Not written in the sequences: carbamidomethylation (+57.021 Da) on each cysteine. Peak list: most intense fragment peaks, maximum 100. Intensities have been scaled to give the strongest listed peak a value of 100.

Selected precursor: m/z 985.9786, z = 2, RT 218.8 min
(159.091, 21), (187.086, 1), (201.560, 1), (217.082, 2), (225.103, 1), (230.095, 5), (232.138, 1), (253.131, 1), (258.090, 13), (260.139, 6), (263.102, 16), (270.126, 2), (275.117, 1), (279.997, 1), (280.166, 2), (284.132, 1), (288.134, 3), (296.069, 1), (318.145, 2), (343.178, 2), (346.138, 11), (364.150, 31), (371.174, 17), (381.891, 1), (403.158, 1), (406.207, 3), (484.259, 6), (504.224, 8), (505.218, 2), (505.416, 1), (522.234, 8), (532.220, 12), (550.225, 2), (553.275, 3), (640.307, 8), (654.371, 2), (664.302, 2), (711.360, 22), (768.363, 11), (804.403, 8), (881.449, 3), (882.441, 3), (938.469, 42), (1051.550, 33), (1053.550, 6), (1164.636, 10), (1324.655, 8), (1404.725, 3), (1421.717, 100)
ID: FDTWPCILGLQSFSSGR - secure
Chemical formula: C89H131N23O26S
Calculated mass: 1969.9356 Da
Error: +3.6 ppm
Intensity explained: 90%
Protein match: E3 ubiquitin-protein ligase TRIM58 (TRIM58, Q8NG06)
Species: Homo sapiens
Order not shown by the fragments: F1-D2, G16-R17
Peak assignments: 159.091 -> imm(W), 217.082 -> DT internal, 230.095 -> PC-CO internal, 232.138 -> y2, 258.090 -> PC internal, 260.139 -> TW-CO internal, 263.102 -> b2, 288.134 -> TW internal, 346.138 -> b3-H2O, 364.150 -> b3, 371.174 -> PCI internal, 403.158 -> DTW internal, 406.207 -> y4, 484.259 -> PCIL internal, 522.234 -> a4, 532.220 -> b4-H2O, 550.225 -> b4, 553.275 -> y5, 640.307 -> y6, 711.360 -> y13^2, 768.363 -> y7, 804.403 -> y14^2, 881.449 -> y8, 938.469 -> y9, 1051.550 -> y10, 1164.636 -> y11, 1324.655 -> y12, 1421.717 -> y13

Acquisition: Organism(s): Homo sapiens. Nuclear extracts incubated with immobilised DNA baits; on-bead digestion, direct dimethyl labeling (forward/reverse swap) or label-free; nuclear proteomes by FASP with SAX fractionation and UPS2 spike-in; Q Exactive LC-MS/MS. Conditions of this sample: material: peripheral blood mononuclear cell nuclear extract; treatment: none (nuclear proteome); extract: nuclear extract, FASP digest; method: label-free, SAX fractionation; fraction: SAX pH 4. Cleaved with trypsin. The peptide ions were fragmented by HCD.